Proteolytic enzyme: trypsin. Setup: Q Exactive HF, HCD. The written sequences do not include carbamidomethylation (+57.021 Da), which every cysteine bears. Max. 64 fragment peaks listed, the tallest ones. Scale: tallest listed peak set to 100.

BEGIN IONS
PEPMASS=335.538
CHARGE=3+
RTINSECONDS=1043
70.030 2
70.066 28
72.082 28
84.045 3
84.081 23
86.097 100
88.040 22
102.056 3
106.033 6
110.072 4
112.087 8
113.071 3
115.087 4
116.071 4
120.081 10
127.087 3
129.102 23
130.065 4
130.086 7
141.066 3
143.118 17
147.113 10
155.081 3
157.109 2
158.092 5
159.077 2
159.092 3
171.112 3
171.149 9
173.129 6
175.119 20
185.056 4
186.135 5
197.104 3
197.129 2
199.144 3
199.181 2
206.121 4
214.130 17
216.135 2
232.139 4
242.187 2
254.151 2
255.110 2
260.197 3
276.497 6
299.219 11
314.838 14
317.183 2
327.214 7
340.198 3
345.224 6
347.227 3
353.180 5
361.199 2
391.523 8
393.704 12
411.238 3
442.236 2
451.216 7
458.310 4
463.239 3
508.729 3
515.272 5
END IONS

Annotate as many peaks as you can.
147.113 is y1 +K, 260.197 is y2 +L, 347.227 is y3 +S, 242.187 is b2 +LK, 129.102 is y1-H2O, 130.086 is y1-NH3, 84.045 is imm. E-H2O, 84.081 is imm. K-NH3, 86.097 is imm. L/I, 102.056 is imm. E

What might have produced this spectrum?
LKLESSSLK
Confidence: probable, 90%
Competing matches: none close

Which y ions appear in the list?
y1, y2 and y3.

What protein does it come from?
Telomere-associated protein RIF1 (RIF1, Q5UIP0), residues 1026 to 1034.

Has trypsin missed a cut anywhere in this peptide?
Yes; the enzyme missed 1, after K2.